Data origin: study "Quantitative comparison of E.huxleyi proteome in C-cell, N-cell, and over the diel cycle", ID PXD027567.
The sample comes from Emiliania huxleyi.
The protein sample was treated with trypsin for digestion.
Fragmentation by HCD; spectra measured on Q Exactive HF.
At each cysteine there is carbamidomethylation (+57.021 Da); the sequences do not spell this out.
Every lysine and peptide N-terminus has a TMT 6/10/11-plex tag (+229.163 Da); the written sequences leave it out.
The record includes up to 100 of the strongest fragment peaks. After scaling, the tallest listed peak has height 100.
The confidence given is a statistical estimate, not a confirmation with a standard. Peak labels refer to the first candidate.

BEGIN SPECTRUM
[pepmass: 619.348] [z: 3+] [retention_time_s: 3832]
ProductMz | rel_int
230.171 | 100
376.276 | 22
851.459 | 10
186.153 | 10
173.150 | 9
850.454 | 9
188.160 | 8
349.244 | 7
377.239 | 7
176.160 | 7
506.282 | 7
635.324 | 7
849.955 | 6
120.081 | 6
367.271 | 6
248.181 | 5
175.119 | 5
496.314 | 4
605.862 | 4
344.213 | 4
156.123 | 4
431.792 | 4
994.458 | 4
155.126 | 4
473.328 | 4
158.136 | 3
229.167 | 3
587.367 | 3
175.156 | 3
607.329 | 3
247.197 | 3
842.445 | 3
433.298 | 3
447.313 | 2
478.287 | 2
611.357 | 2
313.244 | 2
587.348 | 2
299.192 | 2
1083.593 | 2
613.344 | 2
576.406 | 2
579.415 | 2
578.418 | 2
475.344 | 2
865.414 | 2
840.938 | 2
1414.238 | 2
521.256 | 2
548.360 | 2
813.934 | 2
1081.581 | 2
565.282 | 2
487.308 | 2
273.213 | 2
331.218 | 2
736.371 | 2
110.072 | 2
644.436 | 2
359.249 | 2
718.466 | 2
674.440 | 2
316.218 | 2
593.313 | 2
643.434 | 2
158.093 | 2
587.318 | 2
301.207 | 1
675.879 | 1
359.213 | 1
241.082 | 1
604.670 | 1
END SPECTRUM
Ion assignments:
- whole tag, 230.17
- y1, 376.28
- a1, 349.24
- b1, 377.24
- b2, 506.28
- b3, 635.32
- immonium F, 120.08
- y2 2+, 367.27
- y4 2+, 496.31
- y3 2+, 431.79
- b6, 994.46
- a3, 607.33
- a2, 478.29
- y6 2+, 611.36
- precursor-H2O 3+, 613.34
- b5, 865.41
- y4-H2O 2+, 487.31
- b4, 736.37
- y1-NH3, 359.25
- y7 2+, 675.88
Peptide call: FEETEEEKK (0.99)
Calculated monoisotopic mass: 1855.0183 Da
Bond coverage: 8 of 8
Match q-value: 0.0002
Order taken from the database: none